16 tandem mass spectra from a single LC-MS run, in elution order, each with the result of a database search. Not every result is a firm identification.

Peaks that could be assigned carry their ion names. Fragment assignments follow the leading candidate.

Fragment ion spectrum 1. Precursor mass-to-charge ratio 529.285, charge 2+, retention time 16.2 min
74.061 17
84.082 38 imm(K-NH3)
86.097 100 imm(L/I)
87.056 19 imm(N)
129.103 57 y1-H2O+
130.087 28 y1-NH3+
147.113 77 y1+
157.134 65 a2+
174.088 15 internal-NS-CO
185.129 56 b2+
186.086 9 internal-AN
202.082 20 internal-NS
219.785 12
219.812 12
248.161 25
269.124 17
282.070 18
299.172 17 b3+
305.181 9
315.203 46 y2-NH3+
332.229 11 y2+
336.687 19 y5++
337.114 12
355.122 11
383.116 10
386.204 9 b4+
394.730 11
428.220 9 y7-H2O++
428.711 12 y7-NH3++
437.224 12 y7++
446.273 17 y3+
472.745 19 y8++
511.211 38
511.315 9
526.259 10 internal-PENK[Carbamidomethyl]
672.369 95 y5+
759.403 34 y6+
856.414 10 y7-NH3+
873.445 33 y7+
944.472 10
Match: LANSPENK[Carbamidomethyl]K
Confidence: 90%
Lower-ranked matches: none in contention

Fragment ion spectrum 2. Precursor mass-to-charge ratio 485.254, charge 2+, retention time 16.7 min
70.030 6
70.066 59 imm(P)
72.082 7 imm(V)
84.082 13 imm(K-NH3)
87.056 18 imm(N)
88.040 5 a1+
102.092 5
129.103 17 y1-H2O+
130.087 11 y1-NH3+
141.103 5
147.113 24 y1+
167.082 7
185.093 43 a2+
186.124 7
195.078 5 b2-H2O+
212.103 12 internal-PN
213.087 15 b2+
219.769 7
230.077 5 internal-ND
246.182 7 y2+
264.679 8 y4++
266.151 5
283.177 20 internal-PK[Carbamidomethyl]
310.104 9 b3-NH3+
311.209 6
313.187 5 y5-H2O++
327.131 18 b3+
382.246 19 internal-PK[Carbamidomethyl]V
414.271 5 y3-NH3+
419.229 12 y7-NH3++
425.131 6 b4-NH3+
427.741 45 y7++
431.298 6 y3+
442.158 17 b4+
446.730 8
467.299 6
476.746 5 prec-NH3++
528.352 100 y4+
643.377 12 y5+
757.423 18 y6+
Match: DPNDPK[Carbamidomethyl]VK
Confidence: 90%
Lower-ranked matches: none in contention

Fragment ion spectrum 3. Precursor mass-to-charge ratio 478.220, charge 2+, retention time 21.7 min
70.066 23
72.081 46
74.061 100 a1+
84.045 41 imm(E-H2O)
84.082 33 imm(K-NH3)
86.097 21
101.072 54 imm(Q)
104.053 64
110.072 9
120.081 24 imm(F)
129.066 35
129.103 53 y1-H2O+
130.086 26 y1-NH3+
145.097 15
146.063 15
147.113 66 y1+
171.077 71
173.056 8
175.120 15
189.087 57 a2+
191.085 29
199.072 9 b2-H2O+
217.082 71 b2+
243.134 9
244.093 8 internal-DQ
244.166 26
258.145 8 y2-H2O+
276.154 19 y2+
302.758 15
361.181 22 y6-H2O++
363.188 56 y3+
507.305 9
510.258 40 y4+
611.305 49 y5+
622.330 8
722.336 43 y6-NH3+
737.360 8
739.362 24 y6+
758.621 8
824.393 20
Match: TDQTFSEK
Confidence: 99%
Lower-ranked matches: none in contention

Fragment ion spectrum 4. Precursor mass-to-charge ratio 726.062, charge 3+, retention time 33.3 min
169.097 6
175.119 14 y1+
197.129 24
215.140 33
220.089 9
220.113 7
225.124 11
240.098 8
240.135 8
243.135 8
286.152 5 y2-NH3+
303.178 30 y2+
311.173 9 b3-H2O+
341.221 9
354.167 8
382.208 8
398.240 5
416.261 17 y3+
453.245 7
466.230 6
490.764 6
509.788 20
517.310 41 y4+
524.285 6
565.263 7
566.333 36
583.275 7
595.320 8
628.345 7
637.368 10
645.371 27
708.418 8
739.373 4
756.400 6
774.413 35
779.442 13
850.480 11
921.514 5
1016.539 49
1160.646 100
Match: QTVQLEELWQQFKTLQR as its M+1 isotope
Confidence: 80%
Lower-ranked matches: none in contention

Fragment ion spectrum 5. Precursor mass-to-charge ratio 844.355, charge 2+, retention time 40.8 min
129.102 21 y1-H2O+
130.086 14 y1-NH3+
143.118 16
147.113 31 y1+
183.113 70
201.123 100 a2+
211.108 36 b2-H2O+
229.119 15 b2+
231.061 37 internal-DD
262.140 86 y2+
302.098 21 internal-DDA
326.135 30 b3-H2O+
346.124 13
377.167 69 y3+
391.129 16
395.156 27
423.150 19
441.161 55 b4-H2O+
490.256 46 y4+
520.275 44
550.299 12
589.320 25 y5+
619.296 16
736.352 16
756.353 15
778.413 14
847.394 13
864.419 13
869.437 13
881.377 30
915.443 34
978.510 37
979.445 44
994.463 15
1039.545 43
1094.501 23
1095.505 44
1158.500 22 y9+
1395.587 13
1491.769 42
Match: EVDDAYDQM[Dioxidation]VIDDK
Confidence: 85%
Lower-ranked matches: none in contention

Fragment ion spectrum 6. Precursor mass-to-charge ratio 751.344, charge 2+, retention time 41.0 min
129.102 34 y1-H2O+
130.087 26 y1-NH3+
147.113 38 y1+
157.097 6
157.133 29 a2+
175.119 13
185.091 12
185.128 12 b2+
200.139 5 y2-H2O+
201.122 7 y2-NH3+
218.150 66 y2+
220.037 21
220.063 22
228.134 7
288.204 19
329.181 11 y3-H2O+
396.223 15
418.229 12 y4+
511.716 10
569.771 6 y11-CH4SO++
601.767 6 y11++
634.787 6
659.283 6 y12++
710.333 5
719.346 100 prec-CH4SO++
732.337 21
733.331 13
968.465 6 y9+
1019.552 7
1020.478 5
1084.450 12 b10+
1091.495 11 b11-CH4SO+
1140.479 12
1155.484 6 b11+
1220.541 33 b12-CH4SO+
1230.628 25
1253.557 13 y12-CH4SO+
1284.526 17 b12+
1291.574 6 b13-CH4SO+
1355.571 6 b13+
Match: ALDSM[Oxidation]QASLEAEAK, carrying a sodium ion in place of a proton (+21.982 Da) at an undetermined site
Confidence: 90%
Lower-ranked matches: none in contention

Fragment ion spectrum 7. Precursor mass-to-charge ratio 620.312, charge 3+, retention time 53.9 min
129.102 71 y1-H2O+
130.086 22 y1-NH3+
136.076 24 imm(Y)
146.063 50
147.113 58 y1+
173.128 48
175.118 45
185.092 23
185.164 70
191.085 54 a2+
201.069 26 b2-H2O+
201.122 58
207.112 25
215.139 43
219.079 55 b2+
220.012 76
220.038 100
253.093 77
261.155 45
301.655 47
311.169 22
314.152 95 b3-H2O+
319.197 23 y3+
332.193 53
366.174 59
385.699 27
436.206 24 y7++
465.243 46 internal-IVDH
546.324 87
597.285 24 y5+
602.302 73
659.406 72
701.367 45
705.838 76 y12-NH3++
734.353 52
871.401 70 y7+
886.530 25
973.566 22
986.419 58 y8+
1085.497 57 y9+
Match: MSLVQTIVDHHYDATK as its M+1 isotope
Confidence: 99%
Lower-ranked matches: none in contention

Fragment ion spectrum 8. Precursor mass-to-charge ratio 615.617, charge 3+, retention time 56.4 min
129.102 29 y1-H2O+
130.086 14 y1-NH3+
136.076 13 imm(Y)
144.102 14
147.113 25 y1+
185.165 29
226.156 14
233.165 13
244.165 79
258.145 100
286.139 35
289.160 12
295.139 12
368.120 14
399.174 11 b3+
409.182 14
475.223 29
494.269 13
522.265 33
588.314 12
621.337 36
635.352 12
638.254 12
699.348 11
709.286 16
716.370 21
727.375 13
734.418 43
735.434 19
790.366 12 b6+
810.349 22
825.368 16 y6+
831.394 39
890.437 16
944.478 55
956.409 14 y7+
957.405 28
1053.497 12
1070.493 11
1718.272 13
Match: FNHIMFVMEQEEYK
Confidence: 90%
Lower-ranked matches: none in contention

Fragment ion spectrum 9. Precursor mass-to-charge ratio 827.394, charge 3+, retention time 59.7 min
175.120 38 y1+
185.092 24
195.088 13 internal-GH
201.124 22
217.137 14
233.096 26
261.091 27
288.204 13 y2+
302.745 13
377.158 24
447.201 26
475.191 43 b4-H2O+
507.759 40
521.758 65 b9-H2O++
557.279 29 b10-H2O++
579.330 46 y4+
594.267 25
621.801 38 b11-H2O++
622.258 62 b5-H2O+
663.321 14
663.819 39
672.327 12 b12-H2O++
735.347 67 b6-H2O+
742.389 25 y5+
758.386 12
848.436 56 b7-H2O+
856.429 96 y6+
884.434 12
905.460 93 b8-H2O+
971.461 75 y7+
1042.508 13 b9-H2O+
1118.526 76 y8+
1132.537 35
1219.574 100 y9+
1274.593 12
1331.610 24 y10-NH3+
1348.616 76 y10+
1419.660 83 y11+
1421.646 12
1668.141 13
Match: EPEHFLIGHAETFDNYYQLR as its M+1 isotope
Confidence: 99%
Lower-ranked matches: none in contention

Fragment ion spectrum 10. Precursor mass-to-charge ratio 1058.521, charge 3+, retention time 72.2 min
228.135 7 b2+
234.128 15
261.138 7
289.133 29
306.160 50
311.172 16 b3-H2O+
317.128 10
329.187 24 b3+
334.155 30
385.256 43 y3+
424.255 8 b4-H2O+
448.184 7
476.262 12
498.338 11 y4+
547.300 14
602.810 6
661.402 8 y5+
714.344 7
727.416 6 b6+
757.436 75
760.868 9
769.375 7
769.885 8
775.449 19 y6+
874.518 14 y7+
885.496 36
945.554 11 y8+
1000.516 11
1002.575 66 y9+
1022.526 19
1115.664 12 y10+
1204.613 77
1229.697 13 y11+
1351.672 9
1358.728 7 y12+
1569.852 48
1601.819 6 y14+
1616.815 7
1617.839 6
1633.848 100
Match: LNTIWVSC[Carbamidomethyl]EGENPADQENIGAVNYLPIR as its M+1 isotope
Confidence: 95%
Lower-ranked matches: none in contention

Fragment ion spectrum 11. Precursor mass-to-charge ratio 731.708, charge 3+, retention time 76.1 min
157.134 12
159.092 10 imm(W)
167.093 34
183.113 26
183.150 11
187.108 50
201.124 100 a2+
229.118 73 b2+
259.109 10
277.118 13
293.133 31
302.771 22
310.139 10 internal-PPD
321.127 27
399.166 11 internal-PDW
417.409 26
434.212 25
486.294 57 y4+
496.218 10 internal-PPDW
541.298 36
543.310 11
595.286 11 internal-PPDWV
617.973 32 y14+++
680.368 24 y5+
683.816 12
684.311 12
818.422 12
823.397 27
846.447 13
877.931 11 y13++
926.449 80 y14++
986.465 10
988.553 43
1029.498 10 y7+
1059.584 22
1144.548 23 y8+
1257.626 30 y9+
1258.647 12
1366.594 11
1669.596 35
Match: EVIPPDWVLDYWH[Carbamidomethyl]PLEK
Confidence: 60%
Lower-ranked matches: EVIPPDWVLDYWHPLEK[Carbamidomethyl] (10%)
These differ only in where the modification sits.

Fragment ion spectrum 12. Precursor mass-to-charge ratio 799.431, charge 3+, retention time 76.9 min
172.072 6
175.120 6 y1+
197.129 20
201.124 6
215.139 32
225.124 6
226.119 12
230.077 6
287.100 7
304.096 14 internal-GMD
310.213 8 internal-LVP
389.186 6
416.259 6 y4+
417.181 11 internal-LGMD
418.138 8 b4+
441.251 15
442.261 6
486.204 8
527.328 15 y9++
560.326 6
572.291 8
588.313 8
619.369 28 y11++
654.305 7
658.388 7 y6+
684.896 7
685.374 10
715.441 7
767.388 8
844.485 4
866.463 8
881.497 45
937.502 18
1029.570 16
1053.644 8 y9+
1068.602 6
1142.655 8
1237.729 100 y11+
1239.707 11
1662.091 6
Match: GMNDLLGMDLVPSPK[Carbamidomethyl]IIEAGLR
Confidence: 40%
Lower-ranked matches: none in contention

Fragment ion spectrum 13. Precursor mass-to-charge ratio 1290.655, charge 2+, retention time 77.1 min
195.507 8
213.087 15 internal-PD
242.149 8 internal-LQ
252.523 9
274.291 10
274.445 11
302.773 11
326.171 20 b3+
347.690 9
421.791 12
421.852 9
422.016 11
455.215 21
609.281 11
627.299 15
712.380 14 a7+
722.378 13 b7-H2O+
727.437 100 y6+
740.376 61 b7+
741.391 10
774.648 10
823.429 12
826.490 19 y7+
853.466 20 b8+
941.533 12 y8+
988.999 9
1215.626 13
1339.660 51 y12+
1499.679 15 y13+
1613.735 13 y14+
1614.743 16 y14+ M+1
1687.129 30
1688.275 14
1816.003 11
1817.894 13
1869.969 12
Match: IPDLETALLNC[Carbamidomethyl]PDADDVPELLQK as its M+1 isotope
Confidence: 90%
Lower-ranked matches: none in contention

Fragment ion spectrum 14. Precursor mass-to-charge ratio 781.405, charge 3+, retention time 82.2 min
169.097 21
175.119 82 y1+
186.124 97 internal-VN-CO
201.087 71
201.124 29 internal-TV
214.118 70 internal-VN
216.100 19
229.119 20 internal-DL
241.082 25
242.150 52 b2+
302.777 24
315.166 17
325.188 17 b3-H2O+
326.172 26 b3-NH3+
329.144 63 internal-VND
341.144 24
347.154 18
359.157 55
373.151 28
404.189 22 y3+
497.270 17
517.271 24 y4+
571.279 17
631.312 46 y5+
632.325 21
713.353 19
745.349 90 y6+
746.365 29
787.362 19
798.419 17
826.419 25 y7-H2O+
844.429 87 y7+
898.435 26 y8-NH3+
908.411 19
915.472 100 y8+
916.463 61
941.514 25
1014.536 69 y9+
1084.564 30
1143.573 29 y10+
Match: LQTVN[Deamidated]TVVNDLEVAVNNLNDR as its M+1 isotope
Confidence: 40%
Lower-ranked matches: LQTVNTVVN[Deamidated]DLEVAVNNLNDR as its M+1 isotope (30%); LQTVNTVVNDLEVAVNNLNDR as its M+2 isotope (20%)
A deamidated peptide is hard to tell from a heavier isotope of the unmodified one.

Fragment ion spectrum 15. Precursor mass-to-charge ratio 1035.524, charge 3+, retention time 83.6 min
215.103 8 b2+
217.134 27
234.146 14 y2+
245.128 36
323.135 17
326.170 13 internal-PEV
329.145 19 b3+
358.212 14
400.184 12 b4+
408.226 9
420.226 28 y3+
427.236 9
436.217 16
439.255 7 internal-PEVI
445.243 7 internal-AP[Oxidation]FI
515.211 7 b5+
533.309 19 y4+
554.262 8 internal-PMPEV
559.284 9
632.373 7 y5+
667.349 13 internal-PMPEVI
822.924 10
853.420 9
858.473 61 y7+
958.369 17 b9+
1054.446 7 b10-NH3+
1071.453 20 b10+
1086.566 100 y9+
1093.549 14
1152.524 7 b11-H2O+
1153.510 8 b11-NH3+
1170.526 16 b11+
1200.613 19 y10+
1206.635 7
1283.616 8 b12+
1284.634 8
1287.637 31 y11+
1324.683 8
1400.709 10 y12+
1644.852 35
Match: DVNADEGQELVLSAP[Oxidation]FISNPMPEVIWSK as its M+3 isotope
Confidence: 90%
Lower-ranked matches: none in contention

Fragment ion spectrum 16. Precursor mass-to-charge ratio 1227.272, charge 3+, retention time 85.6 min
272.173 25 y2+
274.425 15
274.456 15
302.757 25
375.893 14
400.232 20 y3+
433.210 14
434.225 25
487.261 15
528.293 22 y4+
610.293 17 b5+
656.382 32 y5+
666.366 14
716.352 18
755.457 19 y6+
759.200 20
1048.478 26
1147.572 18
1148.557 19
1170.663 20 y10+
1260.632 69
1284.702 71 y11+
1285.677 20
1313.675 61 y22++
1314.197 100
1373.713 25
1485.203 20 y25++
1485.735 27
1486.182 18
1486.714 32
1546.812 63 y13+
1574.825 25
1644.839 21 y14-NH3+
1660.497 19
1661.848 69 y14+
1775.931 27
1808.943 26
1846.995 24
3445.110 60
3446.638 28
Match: ALYDFVDNNPFIEMYAIDYVNNTSIVKQQPR as its M+2 isotope
Confidence: 45%
Lower-ranked matches: ALYDFVDN[Deamidated]NPFIEMYAIDYVNNTSIVKQQPR as its M+1 isotope (25%); ALYDFVDNN[Deamidated]PFIEMYAIDYVNNTSIVKQQPR as its M+1 isotope (20%)
A deamidated peptide is hard to tell from a heavier isotope of the unmodified one.

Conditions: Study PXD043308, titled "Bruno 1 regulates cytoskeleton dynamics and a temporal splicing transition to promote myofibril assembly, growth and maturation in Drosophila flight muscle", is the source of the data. Organism(s): Drosophila melanogaster. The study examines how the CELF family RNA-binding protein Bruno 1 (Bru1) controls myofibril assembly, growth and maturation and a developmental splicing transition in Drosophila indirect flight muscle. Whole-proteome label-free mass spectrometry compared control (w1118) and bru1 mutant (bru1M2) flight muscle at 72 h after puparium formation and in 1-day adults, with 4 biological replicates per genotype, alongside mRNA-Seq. The sample: material: flight muscle. Peptides were produced with trypsin as the protease. These are HCD spectra acquired on Q Exactive HF.